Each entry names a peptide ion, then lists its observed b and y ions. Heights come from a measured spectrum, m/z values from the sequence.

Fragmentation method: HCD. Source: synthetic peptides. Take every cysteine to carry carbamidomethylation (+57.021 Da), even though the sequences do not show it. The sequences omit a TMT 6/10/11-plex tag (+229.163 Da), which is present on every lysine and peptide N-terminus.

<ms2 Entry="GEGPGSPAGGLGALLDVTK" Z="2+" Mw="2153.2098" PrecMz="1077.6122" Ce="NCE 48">
<m_z>287.192 376.276 416.234 473.256 477.323 570.308 576.392 627.330 691.419 714.362 804.503 811.415 882.452 917.587 939.473 988.624 996.495 1045.646 1109.579 1166.600 1237.637</m_z>
<RelativeIntensity>62 60 100 67 38 12 30 34 10 38 6 2 7 2 7 1 12 2 2 5 2</RelativeIntensity>
<annotation>"b1" "y1" "b2" "b3" "y2" "b4" "y3" "b5" "y4" "b6" "y5" "b7" "b8" "y6" "b9" "y7" "b10" "y8" "b11" "b12" "b13"</annotation>
</ms2>

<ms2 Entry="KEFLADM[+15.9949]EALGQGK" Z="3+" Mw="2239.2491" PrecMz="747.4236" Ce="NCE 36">
<m_z>294.218 358.739 376.276 432.273 433.297 488.815 524.334 561.356 581.847 587.428 618.377 655.365 716.471 719.886 731.461 755.405 802.498 811.947 840.458 863.539 931.541 976.623 1047.660 1078.576 1162.687 1193.603 1264.641 1377.724 1438.765</m_z>
<RelativeIntensity>2 17 12 21 43 21 15 19 100 4 89 11 5 29 39 23 18 4 2 7 9 8 6 2 11 1 1 1 1</RelativeIntensity>
<annotation>"b1 2+" "b2 2+" "y1" "b3 2+" "y2" "b4 2+" "b5 2+" "y3" "b6 2+" "b1" "y4" "b7 2+" "b2" "b8 2+" "y5" "b9 2+" "y6" "b10 2+" "b11 2+" "b3" "y7" "b4" "b5" "y8" "b6" "y9" "y10" "y11" "b8"</annotation>
</ms2>

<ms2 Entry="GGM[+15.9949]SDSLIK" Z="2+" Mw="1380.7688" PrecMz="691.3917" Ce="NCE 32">
<m_z>287.192 344.213 376.276 489.360 491.249 602.444 689.476 693.307 780.340 804.503 891.535 893.424 1006.508</m_z>
<RelativeIntensity>11 9 88 29 6 13 100 37 9 29 28 21 23</RelativeIntensity>
<annotation>"b1" "b2" "y1" "y2" "b3" "y3" "y4" "b5" "b6" "y5" "y6" "b7" "b8"</annotation>
</ms2>

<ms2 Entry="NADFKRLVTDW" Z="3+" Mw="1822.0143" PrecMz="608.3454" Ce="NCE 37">
<m_z>205.097 320.124 344.213 415.250 517.805 530.277 573.845 595.856 647.379 704.893 740.411</m_z>
<RelativeIntensity>35 15 10 10 12 100 5 5 75 5 28</RelativeIntensity>
<annotation>"y1" "y2" "b1" "b2" "b5 2+" "b3" "y7 2+" "b6 2+" "y8 2+" "y9 2+" "y10 2+"</annotation>
</ms2>

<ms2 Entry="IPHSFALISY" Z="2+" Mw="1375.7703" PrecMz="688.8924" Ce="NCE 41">
<m_z>182.081 269.113 343.254 406.237 440.307 441.755 577.366 664.398 811.466 882.503 995.588</m_z>
<RelativeIntensity>16 12 40 70 19 100 26 15 11 19 4</RelativeIntensity>
<annotation>"y1" "y2" "b1" "b5 2+" "b2" "b6 2+" "b3" "b4" "b5" "b6" "b7"</annotation>
</ms2>